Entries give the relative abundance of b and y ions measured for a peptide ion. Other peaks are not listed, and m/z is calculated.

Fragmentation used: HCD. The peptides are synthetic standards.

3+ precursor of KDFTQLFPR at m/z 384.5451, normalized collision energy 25
136.589 [40] (y2++)
175.119 [230] (y1)
210.124 [90] (y3++)
244.129 [70] (b2)
266.666 [20] (y4++)
272.172 [1000] (y2)
310.656 [40] (b5++)
367.198 [20] (b6++)
391.198 [120] (b3)
419.240 [950] (y3)
492.245 [130] (b4)
532.324 [690] (y4)
620.304 [340] (b5)
660.383 [20] (y5)
733.388 [200] (b6)

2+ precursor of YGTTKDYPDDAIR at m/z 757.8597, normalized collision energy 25
175.119 [130] (y1)
221.092 [80] (b2)
322.140 [60] (b3)
359.240 [360] (y3)
423.187 [120] (b4)
474.267 [390] (y4)
546.770 [170] (y9++)
551.282 [140] (b5)
589.294 [40] (y5)
597.293 [310] (y10++)
647.817 [290] (y11++)
666.309 [380] (b6)
676.328 [370] (y12++)
686.347 [860] (y6)
829.373 [340] (b7)
849.410 [720] (y7)
964.437 [1000] (y8)
1041.452 [160] (b9)
1092.532 [320] (y9)
1156.479 [190] (b10)
1193.580 [100] (y10)
1227.516 [40] (b11)
1294.627 [40] (y11)
1340.600 [50] (b12)

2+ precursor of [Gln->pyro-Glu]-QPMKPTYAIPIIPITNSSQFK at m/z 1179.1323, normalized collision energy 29
147.113 [60] (y1)
209.092 [30] (b2)
294.181 [140] (y2)
340.133 [40] (b3)
422.240 [40] (y3)
468.228 [120] (b4)
509.272 [80] (y4)
565.280 [70] (b5)
596.304 [130] (y5)
666.328 [110] (b6)
710.347 [140] (y6)
811.394 [200] (y7)
829.391 [120] (b7)
900.428 [190] (b8)
924.479 [60] (y8)
1013.512 [590] (b9)
1021.531 [1000] (y9)
1134.615 [160] (y10)
1223.649 [100] (b11)
1336.733 [240] (b12)
1344.752 [940] (y12)
1457.836 [110] (y13)
1528.873 [110] (y14)
1546.870 [30] (b14)
1691.937 [40] (y15)

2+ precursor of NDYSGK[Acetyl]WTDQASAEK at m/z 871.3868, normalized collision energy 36
147.113 [150] (y1)
230.077 [1000] (b2)
276.155 [210] (y2)
347.193 [160] (y3)
393.140 [660] (b3)
434.225 [560] (y4)
480.173 [60] (b4)
505.262 [500] (y5)
633.320 [310] (y6)
748.347 [330] (y7)
849.395 [720] (y8)
1035.474 [730] (y9)
1205.580 [60] (y10)
1262.601 [200] (y11)
1349.633 [240] (y12)

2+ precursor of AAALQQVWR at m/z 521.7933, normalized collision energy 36
143.081 [610] (b2)
175.119 [270] (y1)
214.119 [610] (b3)
327.203 [50] (b4)
358.696 [20] (y5++)
361.198 [330] (y2)
415.238 [20] (y6++)
455.261 [10] (b5)
460.267 [260] (y3)
588.325 [600] (y4)
716.384 [1000] (y5)
829.468 [430] (y6)
900.505 [430] (y7)
971.542 [40] (y8)